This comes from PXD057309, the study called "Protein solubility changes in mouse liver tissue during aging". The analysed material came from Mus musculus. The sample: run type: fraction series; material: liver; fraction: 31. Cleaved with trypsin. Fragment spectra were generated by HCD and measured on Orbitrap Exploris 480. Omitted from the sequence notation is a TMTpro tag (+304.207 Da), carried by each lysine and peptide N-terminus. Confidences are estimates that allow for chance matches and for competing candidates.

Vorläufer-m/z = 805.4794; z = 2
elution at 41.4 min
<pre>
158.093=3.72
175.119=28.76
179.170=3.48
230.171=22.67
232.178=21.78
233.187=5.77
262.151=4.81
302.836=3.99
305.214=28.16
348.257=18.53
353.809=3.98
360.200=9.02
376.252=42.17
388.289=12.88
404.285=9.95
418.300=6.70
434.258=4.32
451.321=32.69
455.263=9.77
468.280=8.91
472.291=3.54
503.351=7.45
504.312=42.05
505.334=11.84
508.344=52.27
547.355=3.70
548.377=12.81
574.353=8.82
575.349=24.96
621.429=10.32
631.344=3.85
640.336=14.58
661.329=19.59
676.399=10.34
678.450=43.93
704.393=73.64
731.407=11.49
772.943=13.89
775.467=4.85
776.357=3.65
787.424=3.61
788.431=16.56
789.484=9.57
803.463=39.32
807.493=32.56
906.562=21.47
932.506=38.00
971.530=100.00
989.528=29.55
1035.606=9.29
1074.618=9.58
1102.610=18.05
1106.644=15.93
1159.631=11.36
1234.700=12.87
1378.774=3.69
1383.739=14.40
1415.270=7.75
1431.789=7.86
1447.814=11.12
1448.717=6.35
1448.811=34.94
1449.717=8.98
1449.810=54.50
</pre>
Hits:
1) AQAEVEGLGK (prob. 99%)
Mods: only the fixed ones; Monoisotopic mass: 1608.9332 Da; Precursor error: +6.8 ppm; Explained intensity: 54%; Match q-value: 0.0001; Source protein: Plectin (Plec, Q9QXS1); Order taken from the database: none
Explained peaks: whole tag at 305.214, a1 at 348.257, b1 at 376.252, y1 at 451.321, b2 at 504.312, y2 at 508.344, a3 at 547.355, b3 at 575.349, y3 at 621.429, a4 at 676.399, y4 at 678.450, b4 at 704.393, a5 at 775.467, y5-H2O at 789.484, b5 at 803.463, y5 at 807.493, y6 at 906.562, b6 at 932.506, b7 at 989.528, y7 at 1035.606, a8 at 1074.618, b8 at 1102.610, y8 at 1106.644, b9 at 1159.631, y9 at 1234.700